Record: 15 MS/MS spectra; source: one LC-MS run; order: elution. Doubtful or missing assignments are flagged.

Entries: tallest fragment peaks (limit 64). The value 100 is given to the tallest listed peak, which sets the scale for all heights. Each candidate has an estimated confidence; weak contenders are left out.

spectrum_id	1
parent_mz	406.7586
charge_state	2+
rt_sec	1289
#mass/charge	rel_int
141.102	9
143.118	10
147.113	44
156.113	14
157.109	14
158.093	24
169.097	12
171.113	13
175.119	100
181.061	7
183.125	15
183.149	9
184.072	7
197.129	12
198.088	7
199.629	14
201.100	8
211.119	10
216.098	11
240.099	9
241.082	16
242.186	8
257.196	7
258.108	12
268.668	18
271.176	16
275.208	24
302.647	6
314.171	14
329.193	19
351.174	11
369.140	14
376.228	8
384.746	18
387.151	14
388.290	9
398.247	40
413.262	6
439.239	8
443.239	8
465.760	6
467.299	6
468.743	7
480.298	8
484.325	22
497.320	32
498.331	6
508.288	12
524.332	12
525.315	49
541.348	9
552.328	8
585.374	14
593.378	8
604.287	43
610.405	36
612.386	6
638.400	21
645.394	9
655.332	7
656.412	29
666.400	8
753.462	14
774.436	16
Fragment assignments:
mz,ion
157.109,y1-H2O
158.093,y1-NH3
175.119,y1
211.119,b2-NH3
271.176,y2-NH3
329.193,b3
398.247,parent-NH3 2+
467.299,y4-NH3
484.325,y4
497.320,a5
508.288,b5-NH3
525.315,b5
585.374,y5
610.405,a6
638.400,b6
656.412,y6
Likeliest peptide: RATPVLR (high)
Precursor error: -0.2 ppm
Backbone bonds with an ion: 5 of 6
Observed mass: 811.503 Da

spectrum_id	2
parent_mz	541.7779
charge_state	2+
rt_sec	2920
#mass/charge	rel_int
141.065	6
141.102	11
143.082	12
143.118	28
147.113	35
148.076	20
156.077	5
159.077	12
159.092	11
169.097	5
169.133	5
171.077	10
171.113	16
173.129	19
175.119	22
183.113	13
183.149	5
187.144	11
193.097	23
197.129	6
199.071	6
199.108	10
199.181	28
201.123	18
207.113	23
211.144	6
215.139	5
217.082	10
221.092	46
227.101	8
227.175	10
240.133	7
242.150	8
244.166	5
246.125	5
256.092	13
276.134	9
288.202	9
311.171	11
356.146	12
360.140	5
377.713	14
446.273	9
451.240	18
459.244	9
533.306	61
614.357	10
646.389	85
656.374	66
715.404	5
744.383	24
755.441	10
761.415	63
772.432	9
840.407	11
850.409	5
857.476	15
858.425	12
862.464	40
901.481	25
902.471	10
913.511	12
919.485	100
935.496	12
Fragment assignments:
mz,ion
141.065,int(GT-H2O)
143.118,int(GL-CO)
159.077,int(GT)
171.113,int(GL)
173.129,int(LS-CO)
183.113,int(LS-H2O)
193.097,a2
199.071,int(TD-H2O)
201.123,int(LS)
215.139,y2-H2O
217.082,int(TD)
221.092,b2
446.273,y4
451.240,y9-H2O 2+
533.306,y5
646.389,y6
744.383,y7-NH3
761.415,y7
850.409,b8
862.464,y8
901.481,y9-H2O
919.485,y9
Likeliest peptide: YGTDLSRGLT (high)
Precursor error: +0.8 ppm
Backbone bonds with an ion: 7 of 9
Observed mass: 1081.541 Da

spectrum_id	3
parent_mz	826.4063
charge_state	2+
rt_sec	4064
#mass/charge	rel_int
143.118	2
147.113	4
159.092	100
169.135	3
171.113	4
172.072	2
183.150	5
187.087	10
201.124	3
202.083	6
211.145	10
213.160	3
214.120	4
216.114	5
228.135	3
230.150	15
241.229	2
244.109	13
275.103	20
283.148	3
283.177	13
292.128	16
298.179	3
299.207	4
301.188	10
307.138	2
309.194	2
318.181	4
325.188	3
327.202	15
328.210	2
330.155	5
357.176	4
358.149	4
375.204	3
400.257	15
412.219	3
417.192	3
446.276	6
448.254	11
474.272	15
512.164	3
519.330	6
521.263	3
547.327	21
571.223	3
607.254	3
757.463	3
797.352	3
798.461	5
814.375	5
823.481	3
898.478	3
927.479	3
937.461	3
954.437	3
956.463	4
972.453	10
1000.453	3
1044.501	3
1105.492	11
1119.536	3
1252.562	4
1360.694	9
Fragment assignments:
mz,ion
143.118,int(AV-CO)
159.092,imm W
171.113,int(AV)
172.072,int(GGG)
183.150,int(PL-CO)
201.124,int(LS)
202.083,int(SN)
211.145,int(PL)
216.114,int(GW-CO)
230.150,b2
244.109,int(GW)
283.177,b3-H2O
292.128,y2
298.179,int(PLS)
299.207,int(KAV)
301.188,b3
318.181,int(AVF)
358.149,int(GGGW)
400.257,b4
412.219,int(PLSN)
446.276,int(KAVF)
519.330,a5
547.327,b5
607.254,y7
757.463,b7
1105.492,y12
1252.562,y13
1360.694,b15
Likeliest peptide: TKAVFPLSNSGSGGGWS (medium)
Observed mass: 1650.798 Da

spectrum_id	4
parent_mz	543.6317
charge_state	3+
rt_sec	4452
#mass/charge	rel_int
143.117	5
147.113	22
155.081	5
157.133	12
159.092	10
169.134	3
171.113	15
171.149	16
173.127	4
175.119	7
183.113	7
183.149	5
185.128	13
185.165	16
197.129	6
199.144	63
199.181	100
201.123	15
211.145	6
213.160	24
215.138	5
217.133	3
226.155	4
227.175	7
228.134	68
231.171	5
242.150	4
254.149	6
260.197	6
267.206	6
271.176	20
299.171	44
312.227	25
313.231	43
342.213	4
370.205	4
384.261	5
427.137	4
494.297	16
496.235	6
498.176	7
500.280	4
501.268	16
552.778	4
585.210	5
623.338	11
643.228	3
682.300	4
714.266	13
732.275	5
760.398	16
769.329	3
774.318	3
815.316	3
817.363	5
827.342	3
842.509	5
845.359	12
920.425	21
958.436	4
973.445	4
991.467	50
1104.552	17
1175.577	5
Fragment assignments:
mz,ion
147.113,y1
199.181,a2
227.175,b2
228.134,int(IGG)
242.150,int(GLA)
260.197,y2
299.171,int(GGLA)
427.137,int(C(+57.02)HE)
494.297,y4
496.235,y8 2+
498.176,int(AC(+57.02)HE)
552.778,y9 2+
623.338,y5
760.398,y6
920.425,y7
973.445,y8-H2O
991.467,y8
1104.552,y9
1175.577,y10
Likeliest peptide: LIGGLAIAC(+57.02)HESFLK (high)
Precursor error: -1.4 ppm
Backbone bonds with an ion: 10 of 14
Observed mass: 1627.873 Da

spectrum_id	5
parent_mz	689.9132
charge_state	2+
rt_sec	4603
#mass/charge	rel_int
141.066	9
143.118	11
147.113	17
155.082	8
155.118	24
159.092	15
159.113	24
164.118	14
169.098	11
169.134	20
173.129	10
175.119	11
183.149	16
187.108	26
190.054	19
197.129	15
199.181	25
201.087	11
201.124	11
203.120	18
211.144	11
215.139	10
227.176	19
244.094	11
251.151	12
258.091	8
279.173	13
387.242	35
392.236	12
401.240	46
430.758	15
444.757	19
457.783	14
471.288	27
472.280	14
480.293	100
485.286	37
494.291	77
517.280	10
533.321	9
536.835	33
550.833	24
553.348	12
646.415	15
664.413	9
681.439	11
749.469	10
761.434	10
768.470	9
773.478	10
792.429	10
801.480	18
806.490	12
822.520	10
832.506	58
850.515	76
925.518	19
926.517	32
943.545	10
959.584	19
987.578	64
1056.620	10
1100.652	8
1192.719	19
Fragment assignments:
mz,ion
159.113,a2
169.098,b2-H2O
187.108,b2
279.173,y2
485.286,b9-H2O 2+
494.291,b9 2+
550.833,b10 2+
553.348,b5
664.413,int(PLRPVT)
749.469,b7
822.520,a8
832.506,b8-H2O
850.515,b8
959.584,a9
987.578,b9
1100.652,b10
1192.719,y10
Likeliest peptide: VSPLRPVTHLLF (high)
Precursor error: -1.0 ppm
Backbone bonds with an ion: 6 of 11
Observed mass: 1377.812 Da

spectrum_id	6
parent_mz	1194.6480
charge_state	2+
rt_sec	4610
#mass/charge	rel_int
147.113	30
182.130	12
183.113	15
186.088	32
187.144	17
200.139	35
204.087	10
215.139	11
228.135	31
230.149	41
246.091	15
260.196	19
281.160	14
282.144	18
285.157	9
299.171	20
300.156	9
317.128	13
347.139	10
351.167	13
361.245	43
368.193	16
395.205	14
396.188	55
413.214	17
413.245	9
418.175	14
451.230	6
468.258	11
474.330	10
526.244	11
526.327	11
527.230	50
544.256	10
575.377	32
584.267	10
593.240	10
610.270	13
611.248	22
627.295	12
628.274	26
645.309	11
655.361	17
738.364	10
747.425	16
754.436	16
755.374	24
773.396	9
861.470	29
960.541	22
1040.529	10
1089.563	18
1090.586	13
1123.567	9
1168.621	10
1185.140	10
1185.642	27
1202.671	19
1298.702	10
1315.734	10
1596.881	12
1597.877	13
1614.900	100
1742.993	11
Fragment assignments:
mz,ion
147.113,y1
186.088,int(AN)
187.144,int(TI-CO)
200.139,a2
215.139,int(TI)
228.135,b2
230.149,int(TK)
246.091,int(NM)
260.196,y2
281.160,b3-H2O
282.144,b3-NH3
285.157,int(VAN)
299.171,b3
300.156,int(PTT)
317.128,int(ANM)
347.139,int(NMT)
361.245,y3
395.205,b4-H2O
396.188,b4-NH3
413.214,b4
418.175,int(ANMT)
474.330,y4
526.244,b5-H2O
526.327,int(PTTII)
527.230,b5-NH3
544.256,b5
575.377,y5
627.295,b6-H2O
628.274,b6-NH3
645.309,b6
747.425,y7
773.396,b7
861.470,y8
960.541,y9
1089.563,y10
1168.621,b11-NH3
1185.140,parent-H2O 2+
1185.642,b11
1202.671,y11
1298.702,b12
1315.734,y12
1596.881,y15-H2O
1597.877,y15-NH3
1614.900,y15
1742.993,y16
Likeliest peptide: QVANMTKPTTIIEVNGDTITIK as its M+1 isotope (high)
Backbone bonds with an ion: 17 of 21
Observed mass: 2387.281 Da (M+1 peak)

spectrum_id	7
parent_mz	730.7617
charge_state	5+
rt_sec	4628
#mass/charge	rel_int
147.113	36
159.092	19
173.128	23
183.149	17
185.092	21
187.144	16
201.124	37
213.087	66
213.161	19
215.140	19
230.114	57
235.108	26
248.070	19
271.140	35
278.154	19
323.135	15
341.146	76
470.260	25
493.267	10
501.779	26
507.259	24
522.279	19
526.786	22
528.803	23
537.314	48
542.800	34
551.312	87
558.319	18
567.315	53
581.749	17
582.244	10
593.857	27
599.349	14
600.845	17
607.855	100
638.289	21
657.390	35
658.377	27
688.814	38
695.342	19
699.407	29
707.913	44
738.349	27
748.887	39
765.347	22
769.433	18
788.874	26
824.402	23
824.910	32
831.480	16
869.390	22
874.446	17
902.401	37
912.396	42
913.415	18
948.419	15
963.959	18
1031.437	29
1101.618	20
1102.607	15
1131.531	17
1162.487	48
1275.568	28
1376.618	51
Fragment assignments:
mz,ion
147.113,y1
173.128,int(VT-CO)
185.092,int(PD-CO)
187.144,int(TL-CO)
201.124,int(VT)
213.087,int(PD)
213.161,int(LV)
215.140,int(TL)
230.114,int(GTA)
248.070,int(SC(+57.02))
271.140,int(VNG)
278.154,y2
341.146,int(PDQ)
493.267,b10-NH3 2+
501.779,b10 2+
507.259,y5
522.279,b5
542.800,b11-NH3 2+
551.312,b11 2+
581.749,y10 2+
607.855,b12 2+
638.289,y11 2+
657.390,b13 2+
688.814,y12 2+
699.407,b14-NH3 2+
707.913,b14 2+
738.349,y13 2+
765.347,y7
788.874,y14 2+
831.480,b8
902.401,y8
912.396,y16 2+
1101.618,b11
1162.487,y10
1275.568,y11
1376.618,y12
Likeliest peptide: AGQHKPLVNGVIVTPDQASC(+57.02)TVTLMEHEEGTAMK as its M+1 isotope (high)
Backbone bonds with an ion: 18 of 33
Observed mass: 3648.772 Da (M+1 peak)

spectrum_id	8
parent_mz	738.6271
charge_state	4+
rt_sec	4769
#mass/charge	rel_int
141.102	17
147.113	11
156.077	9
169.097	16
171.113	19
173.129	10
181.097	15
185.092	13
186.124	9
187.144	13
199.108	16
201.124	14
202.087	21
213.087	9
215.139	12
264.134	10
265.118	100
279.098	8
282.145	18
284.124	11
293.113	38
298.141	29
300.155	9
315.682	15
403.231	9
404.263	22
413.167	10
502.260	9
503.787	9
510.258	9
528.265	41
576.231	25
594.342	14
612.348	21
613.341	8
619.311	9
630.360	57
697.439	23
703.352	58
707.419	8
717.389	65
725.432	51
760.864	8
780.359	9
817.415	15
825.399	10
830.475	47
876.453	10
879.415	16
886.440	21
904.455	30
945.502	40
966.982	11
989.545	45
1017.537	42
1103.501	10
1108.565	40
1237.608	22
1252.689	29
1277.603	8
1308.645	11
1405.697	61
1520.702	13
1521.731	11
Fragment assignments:
mz,ion
141.102,int(PA-CO)
147.113,y1
169.097,int(PA)
171.113,int(PT-CO)
173.129,int(SL-CO)
181.097,int(PT-H2O)
185.092,int(PS)
187.144,int(TL-CO)
199.108,int(PT)
201.124,int(SL)
213.087,int(DP)
215.139,int(TL)
265.118,a2
279.098,int(YD)
282.145,int(PTT-H2O)
284.124,int(DPA)
293.113,b2
298.141,int(PAE)
300.155,int(PTT)
315.682,y5 2+
404.263,y3
413.167,int(DPAE)
528.265,int(PTTLD)
576.231,int(PAEYD)
612.348,y5-H2O
619.311,y10 2+
630.360,y5
703.352,y12 2+
717.389,y6
760.864,y13 2+
817.415,b7
830.475,y7
876.453,a8
886.440,b8-H2O
904.455,b8
945.502,y8
966.982,y17 2+
989.545,a9
1017.537,b9
1108.565,y9
1237.608,y10
1308.645,y11
1405.697,y12
Likeliest peptide: YEPSRLASLPTTLDPAEYDISPETRK as its M+2 isotope (high)
Backbone bonds with an ion: 15 of 25
Observed mass: 2950.479 Da (M+2 peak)

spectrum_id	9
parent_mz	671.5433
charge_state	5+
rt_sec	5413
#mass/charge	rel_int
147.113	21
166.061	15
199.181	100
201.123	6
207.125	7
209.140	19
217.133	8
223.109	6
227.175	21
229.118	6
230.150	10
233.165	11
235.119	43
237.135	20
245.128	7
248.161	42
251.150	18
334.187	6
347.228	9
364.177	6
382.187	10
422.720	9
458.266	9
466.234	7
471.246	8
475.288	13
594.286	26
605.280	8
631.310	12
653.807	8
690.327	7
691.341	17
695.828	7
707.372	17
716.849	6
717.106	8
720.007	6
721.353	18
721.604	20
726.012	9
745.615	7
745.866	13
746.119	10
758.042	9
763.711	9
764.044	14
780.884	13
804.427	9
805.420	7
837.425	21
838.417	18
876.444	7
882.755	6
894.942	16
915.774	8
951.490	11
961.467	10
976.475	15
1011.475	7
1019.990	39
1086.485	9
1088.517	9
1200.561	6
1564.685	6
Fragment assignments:
mz,ion
147.113,y1
199.181,a2
201.123,int(VT)
207.125,int(PH-CO)
209.140,int(HV-CO)
217.133,int(FP-CO)
227.175,b2
229.118,int(VE)
230.150,y2-H2O
235.119,int(PH)
237.135,int(HV)
245.128,int(FP)
248.161,y2
251.150,int(LH)
334.187,int(PHV)
347.228,y3
382.187,int(FPH)
458.266,y4-NH3
471.246,int(ELDL)
475.288,y4
631.310,y11 2+
691.341,int(PHVELD)
695.828,y12 2+
726.012,y19 3+
763.711,y20 3+
764.044,y20 3+ isotope
780.884,y14 2+
837.425,y15 2+
876.444,y8
882.755,y23 3+
894.942,y16 2+
915.774,y24 3+
961.467,y25 3+
976.475,y17 2+
1011.475,y18-NH3 2+
1019.990,y18 2+
1088.517,y19 2+
Likeliest peptide: LIFPHVELDLHSYDLGIENRDATNDQVTK as its M+1 isotope (high)
Backbone bonds with an ion: 18 of 28
Observed mass: 3352.680 Da (M+1 peak)

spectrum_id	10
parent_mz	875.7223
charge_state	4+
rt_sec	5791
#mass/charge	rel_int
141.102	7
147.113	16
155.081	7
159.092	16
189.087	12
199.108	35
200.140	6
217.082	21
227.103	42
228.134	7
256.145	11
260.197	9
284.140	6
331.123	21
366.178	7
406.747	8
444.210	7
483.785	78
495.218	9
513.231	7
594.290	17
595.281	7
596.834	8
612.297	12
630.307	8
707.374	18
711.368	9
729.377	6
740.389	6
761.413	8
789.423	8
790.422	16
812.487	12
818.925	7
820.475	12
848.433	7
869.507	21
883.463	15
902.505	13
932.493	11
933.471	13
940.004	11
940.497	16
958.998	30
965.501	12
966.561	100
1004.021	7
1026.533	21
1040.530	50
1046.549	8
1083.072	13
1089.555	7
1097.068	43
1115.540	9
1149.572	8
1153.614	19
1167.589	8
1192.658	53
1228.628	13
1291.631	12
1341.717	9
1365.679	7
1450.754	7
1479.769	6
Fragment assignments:
mz,ion
147.113,y1
155.081,int(GP)
189.087,a2
199.108,int(PE-CO)
200.140,int(NL-CO)
217.082,b2
227.103,int(PE)
228.134,int(NL)
260.197,y2
331.123,b3
366.178,int(PGPN)
406.747,y7 2+
444.210,b4
483.785,y9 2+
495.218,int(PGPNE)
513.231,b5-H2O
594.290,int(PGPNEV)
596.834,y11 2+
612.297,b6-H2O
630.307,b6
711.368,b7-H2O
729.377,b7
812.487,y7
869.507,y8
958.998,b18 2+
965.501,b9
966.561,y9
1040.530,b19 2+
1097.068,b20 2+
1153.614,b21 2+
1192.658,y11
1291.631,b13
Likeliest peptide: SENLSVVVHGPGDLRLENYLIPEPGPNEVLLK as its M+2 isotope (high)
Backbone bonds with an ion: 16 of 31
Observed mass: 3498.860 Da (M+2 peak)

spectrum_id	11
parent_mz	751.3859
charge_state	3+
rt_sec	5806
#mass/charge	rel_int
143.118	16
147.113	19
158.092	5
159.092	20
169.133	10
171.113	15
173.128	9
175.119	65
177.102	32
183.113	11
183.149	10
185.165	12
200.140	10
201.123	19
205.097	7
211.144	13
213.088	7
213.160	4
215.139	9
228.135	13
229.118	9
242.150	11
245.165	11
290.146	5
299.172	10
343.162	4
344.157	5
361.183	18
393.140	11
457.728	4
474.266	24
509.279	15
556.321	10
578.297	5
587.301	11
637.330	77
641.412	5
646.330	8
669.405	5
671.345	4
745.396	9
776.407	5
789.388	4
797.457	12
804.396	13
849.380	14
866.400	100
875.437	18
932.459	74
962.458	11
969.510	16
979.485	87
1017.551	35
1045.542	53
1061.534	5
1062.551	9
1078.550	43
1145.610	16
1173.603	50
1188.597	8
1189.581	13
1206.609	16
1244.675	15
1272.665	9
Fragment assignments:
mz,ion
143.118,int(GL-CO)
158.092,y1-NH3
171.113,int(GL)
175.119,y1
177.102,a2
185.165,int(VL-CO)
200.140,int(QV-CO)
201.123,int(DL-CO)
205.097,b2
213.160,int(VL)
228.135,int(QV)
229.118,int(DL)
242.150,int(LQ)
290.146,y2
299.172,int(GLQ)
343.162,int(LND)
344.157,y3-NH3
361.183,y3
393.140,int(NDY)
457.728,b10-H2O 2+
474.266,y4
578.297,b12-H2O 2+
587.301,b12 2+
637.330,y5
646.330,b6
776.407,a8
804.396,b8
849.380,y7-NH3
866.400,y7
875.437,b9
932.459,b10
962.458,y8-NH3
979.485,y8
1017.551,a11
1045.542,b11
1061.534,y9-NH3
1078.550,y9
1145.610,a12
1173.603,b12
1188.597,y10-H2O
1189.581,y10-NH3
1206.609,y10
1244.675,a13
1272.665,b13
Likeliest peptide: GFGDLRSAAGLQVLNDYLADR as its M+1 isotope (high)
Backbone bonds with an ion: 14 of 20
Observed mass: 2251.136 Da (M+1 peak)

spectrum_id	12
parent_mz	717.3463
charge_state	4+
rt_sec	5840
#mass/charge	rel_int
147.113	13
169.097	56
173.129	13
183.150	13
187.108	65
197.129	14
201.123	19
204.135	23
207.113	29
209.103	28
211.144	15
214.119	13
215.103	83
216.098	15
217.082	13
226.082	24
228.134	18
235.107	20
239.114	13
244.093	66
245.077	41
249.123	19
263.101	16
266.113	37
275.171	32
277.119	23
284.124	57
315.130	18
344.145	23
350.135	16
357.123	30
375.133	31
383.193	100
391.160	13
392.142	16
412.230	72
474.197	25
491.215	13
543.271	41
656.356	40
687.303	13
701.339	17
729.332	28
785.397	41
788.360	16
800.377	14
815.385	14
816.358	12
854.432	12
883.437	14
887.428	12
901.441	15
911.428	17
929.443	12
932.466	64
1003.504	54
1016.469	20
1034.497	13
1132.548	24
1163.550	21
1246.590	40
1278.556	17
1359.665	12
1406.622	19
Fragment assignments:
mz,ion
147.113,y1
187.108,a2
204.135,y2
215.103,b2
275.171,y3
315.130,int(NEA)
344.145,b3
350.135,int(SFD)
391.160,int(FDQ)
412.230,y4
491.215,b4
543.271,y5
656.356,y6
785.397,y7
932.466,y8
1003.504,y9
1132.548,y10
1246.590,y11
1359.665,y12
Likeliest peptide: VDEFVTHSLSFDQINEAFELMHAGK as its M+2 isotope (high)
Backbone bonds with an ion: 15 of 24
Observed mass: 2865.356 Da (M+2 peak)

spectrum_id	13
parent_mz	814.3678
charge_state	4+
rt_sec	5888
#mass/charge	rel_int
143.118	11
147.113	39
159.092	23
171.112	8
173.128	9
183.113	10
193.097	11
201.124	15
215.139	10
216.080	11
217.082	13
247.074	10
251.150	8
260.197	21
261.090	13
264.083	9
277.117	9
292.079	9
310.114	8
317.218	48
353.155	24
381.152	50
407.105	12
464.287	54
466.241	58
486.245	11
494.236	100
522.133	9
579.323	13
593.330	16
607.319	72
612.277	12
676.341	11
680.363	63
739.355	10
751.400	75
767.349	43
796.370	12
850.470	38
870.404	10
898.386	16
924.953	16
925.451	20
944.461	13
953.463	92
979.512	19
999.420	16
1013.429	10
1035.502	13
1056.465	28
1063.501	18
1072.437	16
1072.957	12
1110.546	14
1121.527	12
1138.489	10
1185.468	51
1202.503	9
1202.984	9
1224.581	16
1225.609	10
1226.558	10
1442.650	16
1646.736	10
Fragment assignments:
mz,ion
143.118,int(VA-CO)
147.113,y1
171.112,int(VA)
217.082,int(SE)
247.074,int(MD)
251.150,int(HI)
260.197,y2
261.090,int(ME)
264.083,int(C(+57.02)M-CO)
277.117,int(EF)
292.079,int(C(+57.02)M)
310.114,int(GDH)
317.218,y3
353.155,a4
381.152,b4
407.105,int(C(+57.02)MD)
464.287,y4
466.241,a5
494.236,b5
522.133,int(C(+57.02)MDD)
579.323,a6
593.330,y5
607.319,b6
680.363,y6
739.355,a7
751.400,y7
767.349,b7
850.470,y8
898.386,b8
924.953,y16 2+
925.451,y16 2+ isotope
944.461,y17-H2O 2+
953.463,y17 2+
979.512,y9
1013.429,b9
1063.501,y19 2+
1110.546,y10
1185.468,b11
1202.503,b21 2+
Likeliest peptide: AGDHIIC(+57.02)MDDGYGGTNRYFMEVASEFGLK as its M+1 isotope (high)
Backbone bonds with an ion: 20 of 28
Observed mass: 3253.442 Da (M+1 peak)

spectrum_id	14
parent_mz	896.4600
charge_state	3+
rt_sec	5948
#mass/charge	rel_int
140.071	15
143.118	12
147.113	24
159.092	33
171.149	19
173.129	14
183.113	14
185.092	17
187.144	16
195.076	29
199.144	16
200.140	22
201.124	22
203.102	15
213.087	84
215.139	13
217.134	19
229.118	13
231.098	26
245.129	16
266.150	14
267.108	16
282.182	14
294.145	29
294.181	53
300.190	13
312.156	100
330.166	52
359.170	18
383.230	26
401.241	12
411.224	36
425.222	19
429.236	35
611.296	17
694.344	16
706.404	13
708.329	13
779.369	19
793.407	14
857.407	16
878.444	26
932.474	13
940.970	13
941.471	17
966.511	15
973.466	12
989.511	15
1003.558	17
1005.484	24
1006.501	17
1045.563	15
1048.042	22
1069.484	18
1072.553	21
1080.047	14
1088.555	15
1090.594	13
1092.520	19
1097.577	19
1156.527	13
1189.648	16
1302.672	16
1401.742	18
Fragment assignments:
mz,ion
147.113,y1
159.092,imm W
171.149,int(VV-CO)
173.129,int(TV-CO)
183.113,int(TV-H2O)
185.092,int(SP)
187.144,int(TL-CO)
199.144,int(VV)
201.124,int(TV)
203.102,a2
213.087,b2-H2O
215.139,int(TL)
231.098,b2
282.182,int(TVV-H2O)
294.181,y2
300.190,int(TVV)
312.156,b3-H2O
330.166,b3
401.241,a4
411.224,b4-H2O
425.222,y3
429.236,b4
611.296,y4
694.344,y5-CH4SO
793.407,y6-CH4SO
857.407,y6
1005.484,y8-CH4SO
1048.042,y18-CH4SO 2+
1069.484,y8
1080.047,y18 2+
1092.520,y9-CH4SO
1156.527,y9
Likeliest peptide: ETVVVTLFSRTPTVSPDVM(+15.99)WMFK as its M+1 isotope (high)
Backbone bonds with an ion: 11 of 22
Observed mass: 2686.358 Da (M+1 peak)

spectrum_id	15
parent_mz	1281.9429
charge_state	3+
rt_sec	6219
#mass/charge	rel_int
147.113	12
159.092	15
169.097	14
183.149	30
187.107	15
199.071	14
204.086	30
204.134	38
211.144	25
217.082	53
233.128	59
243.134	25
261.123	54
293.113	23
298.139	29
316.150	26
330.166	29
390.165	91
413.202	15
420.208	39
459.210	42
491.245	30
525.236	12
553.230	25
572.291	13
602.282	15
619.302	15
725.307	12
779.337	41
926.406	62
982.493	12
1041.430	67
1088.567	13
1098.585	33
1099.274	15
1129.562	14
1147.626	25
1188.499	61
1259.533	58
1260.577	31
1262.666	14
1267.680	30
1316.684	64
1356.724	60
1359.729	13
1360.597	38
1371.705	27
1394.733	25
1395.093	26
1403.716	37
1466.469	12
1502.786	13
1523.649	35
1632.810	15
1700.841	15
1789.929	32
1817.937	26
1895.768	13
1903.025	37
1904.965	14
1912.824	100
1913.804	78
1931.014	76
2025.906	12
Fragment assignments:
mz,ion
147.113,y1
183.149,int(LP-CO)
187.107,y2-NH3
199.071,b2-H2O
204.134,y2
211.144,int(LP)
217.082,b2
233.128,int(PY-CO)
243.134,int(EI)
261.123,int(PY)
293.113,int(YE)
316.150,y3-NH3
330.166,b3
390.165,y7 2+
420.208,y4
459.210,b4
491.245,y5
553.230,int(PYEY)
572.291,b5
602.282,y6-NH3
619.302,y6
779.337,y7
926.406,y8
1041.430,y9
1088.567,b9
1188.499,y10
1259.533,y11
1316.684,b11
1360.597,y12
1403.716,b12
1502.786,b13
1523.649,y13
1700.841,b15-H2O
1789.929,a16
1817.937,b16
1895.768,y16-NH3
1903.025,a17
1912.824,y16
1931.014,b17
2025.906,y17
Likeliest peptide: SEIELFVNRLDSVESVLPYEYTAFDFC(+57.02)QASEGK as its M+1 isotope (high)
Backbone bonds with an ion: 22 of 32
Observed mass: 3842.807 Da (M+1 peak)

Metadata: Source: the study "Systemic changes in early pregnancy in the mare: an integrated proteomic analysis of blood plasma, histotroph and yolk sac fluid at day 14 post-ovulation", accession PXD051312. The origin of the sample is Equus caballus. Plasma lysed in Na2CO3 with inhibitors, sonicated, urea/thiourea denatured, reduced (DTT), alkylated (iodoacetamide), Lys-C/trypsin digested, lipids precipitated with formic acid, desalted; processed in batches of 12; LC-MS/MS on Orbitrap (Exactive Plus / Exploris 480). Proteolysis was carried out with trypsin. Fragmentation used: HCD.